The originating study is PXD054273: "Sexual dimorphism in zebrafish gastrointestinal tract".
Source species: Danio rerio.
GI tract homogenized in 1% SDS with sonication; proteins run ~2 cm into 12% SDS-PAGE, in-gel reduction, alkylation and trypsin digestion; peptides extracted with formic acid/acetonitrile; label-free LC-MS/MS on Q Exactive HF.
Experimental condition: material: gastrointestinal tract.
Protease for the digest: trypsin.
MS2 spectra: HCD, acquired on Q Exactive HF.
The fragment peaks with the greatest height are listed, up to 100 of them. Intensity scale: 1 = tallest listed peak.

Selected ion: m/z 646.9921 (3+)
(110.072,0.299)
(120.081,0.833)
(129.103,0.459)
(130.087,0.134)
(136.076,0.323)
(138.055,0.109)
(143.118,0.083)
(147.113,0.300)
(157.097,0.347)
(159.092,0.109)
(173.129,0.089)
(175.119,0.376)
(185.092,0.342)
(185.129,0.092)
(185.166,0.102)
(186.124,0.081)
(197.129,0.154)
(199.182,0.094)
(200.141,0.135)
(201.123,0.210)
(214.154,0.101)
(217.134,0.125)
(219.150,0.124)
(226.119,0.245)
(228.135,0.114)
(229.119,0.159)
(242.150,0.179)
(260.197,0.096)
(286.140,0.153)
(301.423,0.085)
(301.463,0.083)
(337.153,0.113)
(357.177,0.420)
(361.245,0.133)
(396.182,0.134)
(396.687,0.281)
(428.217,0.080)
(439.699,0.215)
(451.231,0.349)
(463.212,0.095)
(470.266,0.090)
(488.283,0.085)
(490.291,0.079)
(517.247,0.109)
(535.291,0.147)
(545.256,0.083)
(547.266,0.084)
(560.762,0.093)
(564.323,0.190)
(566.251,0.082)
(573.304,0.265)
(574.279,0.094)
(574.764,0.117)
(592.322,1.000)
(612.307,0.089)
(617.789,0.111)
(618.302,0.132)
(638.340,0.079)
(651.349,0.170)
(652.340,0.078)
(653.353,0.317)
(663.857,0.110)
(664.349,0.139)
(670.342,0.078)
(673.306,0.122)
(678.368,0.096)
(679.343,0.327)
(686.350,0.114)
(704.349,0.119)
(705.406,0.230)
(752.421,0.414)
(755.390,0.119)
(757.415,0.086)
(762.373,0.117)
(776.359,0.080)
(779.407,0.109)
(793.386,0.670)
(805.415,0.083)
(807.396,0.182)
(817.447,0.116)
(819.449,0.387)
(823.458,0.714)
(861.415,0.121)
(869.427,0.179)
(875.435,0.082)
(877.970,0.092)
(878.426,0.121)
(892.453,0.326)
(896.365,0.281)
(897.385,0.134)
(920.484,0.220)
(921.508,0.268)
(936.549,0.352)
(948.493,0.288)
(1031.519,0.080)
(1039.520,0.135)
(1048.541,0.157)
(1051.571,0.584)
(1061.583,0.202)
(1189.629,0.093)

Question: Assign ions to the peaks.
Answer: 175.119 = y1+, 592.322 = y5+, 705.406 = y6+, 819.449 = y7+, 948.493 = y8+, 1061.583 = y9+, 1189.629 = y10+, 663.857 = y11++, 185.092 = b2+, 439.699 = b7++, 560.762 = b9++, 617.789 = b10++, 869.427 = y14-NH3++, 157.097 = a2+, 357.177 = internal-LEN, 470.266 = internal-LENI, 566.251 = internal-QNWH, 110.072 = Imm-H, 120.081 = Imm-F, 159.092 = Imm-W

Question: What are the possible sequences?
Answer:
1. SPQNWHQLENIGNFVR - 0.99

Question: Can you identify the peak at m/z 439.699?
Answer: The annotation at m/z 439.699 is b7++, which stands for the first 7 residues (SPQNWHQ), charge 2+.